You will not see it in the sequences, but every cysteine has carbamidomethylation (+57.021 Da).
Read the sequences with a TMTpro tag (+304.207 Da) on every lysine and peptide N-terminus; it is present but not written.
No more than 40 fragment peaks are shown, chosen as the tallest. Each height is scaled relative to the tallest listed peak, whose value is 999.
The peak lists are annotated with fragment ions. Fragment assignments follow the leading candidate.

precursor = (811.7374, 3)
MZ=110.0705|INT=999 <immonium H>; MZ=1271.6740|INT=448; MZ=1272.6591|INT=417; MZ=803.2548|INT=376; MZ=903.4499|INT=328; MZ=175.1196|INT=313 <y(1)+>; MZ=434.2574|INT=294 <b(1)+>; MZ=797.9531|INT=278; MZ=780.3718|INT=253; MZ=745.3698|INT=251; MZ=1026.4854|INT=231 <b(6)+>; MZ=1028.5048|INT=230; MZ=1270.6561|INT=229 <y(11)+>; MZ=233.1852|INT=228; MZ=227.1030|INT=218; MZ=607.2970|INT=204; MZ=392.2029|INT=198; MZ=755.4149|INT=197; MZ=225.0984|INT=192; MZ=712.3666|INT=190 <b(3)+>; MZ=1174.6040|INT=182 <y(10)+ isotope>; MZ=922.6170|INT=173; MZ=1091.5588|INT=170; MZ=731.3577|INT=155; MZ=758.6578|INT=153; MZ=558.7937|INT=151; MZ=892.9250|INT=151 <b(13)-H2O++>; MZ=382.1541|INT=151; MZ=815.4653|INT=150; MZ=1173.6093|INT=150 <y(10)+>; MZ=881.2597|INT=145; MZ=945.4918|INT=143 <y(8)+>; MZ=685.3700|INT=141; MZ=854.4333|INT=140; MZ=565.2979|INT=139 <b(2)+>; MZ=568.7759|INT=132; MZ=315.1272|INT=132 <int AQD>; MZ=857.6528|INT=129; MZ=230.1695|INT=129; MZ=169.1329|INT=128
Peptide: EMFAQDHPEVNSLEEVVR 0.90
Modified residues: only the fixed ones
Elemental formula: C99[13C]7H166N26[15N]2O35S
Precursor mass error: -2.6 ppm
Backbone bonds with an ion: 8 of 17
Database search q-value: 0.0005
Protein: NADP-dependent malic enzyme, mitochondrial (ME3, Q16798)
Protein positions: 387-404
Organism: Homo sapiens

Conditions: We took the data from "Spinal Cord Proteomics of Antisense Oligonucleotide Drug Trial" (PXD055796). The sample analysed here came from Homo sapiens. Conditions of this sample: run type: fraction series; material: spinal cord tissue; extract: high-pH reversed-phase peptide fraction; fraction: 49. Proteins were cut into peptides with trypsin. Acquisition: HCD on Orbitrap Astral.